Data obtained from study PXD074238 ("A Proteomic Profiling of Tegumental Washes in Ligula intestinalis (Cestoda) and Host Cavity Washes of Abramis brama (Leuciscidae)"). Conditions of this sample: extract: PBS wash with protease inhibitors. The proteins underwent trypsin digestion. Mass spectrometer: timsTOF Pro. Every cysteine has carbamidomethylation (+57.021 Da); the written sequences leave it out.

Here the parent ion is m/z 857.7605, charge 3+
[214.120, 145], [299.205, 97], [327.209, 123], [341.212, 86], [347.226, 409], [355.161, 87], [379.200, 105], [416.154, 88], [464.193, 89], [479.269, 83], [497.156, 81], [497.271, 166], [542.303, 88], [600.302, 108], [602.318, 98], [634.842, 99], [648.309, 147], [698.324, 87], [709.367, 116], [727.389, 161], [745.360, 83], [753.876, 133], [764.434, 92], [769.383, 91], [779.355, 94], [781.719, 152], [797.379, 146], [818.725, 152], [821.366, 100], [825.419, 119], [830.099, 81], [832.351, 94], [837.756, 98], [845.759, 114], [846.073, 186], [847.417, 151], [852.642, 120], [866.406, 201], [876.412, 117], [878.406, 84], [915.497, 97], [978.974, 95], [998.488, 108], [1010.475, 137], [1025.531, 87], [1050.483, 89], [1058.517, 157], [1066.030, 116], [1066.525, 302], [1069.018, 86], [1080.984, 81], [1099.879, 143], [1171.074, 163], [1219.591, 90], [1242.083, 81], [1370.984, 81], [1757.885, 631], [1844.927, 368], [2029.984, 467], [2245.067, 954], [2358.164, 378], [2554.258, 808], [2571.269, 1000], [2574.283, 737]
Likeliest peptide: not identified